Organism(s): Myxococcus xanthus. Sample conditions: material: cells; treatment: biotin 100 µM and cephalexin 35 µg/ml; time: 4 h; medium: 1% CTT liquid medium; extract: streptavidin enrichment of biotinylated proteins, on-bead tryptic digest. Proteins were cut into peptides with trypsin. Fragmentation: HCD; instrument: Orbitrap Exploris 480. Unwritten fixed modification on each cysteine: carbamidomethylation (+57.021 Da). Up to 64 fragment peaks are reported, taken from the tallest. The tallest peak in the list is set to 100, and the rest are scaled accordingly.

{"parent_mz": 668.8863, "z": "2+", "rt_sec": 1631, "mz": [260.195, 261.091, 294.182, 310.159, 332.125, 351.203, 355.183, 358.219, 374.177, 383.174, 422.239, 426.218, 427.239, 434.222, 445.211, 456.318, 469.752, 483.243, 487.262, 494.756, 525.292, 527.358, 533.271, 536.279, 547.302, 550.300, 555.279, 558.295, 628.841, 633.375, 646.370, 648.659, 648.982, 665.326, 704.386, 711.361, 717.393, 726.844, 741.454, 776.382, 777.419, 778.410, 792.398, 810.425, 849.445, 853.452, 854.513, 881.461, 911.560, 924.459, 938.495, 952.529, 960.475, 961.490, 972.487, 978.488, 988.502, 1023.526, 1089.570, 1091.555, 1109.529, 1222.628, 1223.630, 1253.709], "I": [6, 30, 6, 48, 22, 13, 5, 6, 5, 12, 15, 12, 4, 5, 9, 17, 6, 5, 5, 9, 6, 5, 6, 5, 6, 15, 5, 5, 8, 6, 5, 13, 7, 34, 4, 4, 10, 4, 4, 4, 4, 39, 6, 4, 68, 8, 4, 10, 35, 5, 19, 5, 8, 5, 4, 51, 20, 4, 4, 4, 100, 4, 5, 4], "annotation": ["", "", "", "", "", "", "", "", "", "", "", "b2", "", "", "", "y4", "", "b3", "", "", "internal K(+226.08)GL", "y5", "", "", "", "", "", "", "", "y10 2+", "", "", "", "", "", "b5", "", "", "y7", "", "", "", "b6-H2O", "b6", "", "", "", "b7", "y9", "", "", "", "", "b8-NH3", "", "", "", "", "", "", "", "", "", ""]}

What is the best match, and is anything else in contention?
AK(+226.08)GLDVAPLVK 90%

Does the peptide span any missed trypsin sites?
None were missed.